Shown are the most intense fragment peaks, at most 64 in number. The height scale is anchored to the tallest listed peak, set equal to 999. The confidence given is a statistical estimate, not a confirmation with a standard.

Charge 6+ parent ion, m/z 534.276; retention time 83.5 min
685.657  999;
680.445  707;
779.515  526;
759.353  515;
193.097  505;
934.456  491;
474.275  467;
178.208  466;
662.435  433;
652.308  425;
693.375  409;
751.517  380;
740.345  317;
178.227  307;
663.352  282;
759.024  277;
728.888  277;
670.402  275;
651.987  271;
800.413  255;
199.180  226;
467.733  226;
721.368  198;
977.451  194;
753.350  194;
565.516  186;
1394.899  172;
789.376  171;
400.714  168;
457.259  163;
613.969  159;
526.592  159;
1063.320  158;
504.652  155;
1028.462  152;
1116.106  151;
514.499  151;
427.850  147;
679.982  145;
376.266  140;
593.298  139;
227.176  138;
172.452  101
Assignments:
| m/z | ion |
|---|---|
| 663.352 | y5 |
| 800.413 | y6 +H |
| 400.714 | y6^2+ |
| 457.259 | y7^2+ +I |
| 789.376 | y13^2+ |
| 526.592 | y13^3+ |
| 977.451 | y16^2+ +DNF |
| 651.987 | y16^3+ |
| 685.657 | y17^3+ +T |
| 759.024 | y19^3+ +GY |
| 227.176 | b2 +II |
| 680.445 | b6 |
| 779.515 | b7 +V |
| 662.435 | b6-H2O |
| 199.180 | a2 |
| 751.517 | a7 |
| 759.353 | y19^3+ M+1 |
ID: IIRPLSVFGYTDNFHGGHFEIHFNQVR
Probability correct: 0.90
Modified residues: none
Intensity explained: 47%
From protein: Acyl-CoA dehydrogenase family member 11 (ACAD11, Q709F0)
Species: Homo sapiens
Stretches of unproven order: R3-S6, G9-Y10, D12-F14, H15-E20, F23-R27

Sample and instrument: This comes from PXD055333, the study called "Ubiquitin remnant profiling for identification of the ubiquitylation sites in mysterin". Origin (species): Homo sapiens. Sample conditions: strain: HEK293T; material: cells; genotype: mysterin RING finger and RZ finger mutant (H4014N/H4509A) overexpression; extract: K-ε-GG ubiquitin remnant peptide enrichment. Protease: trypsin. Acquisition: HCD on Orbitrap Fusion Lumos.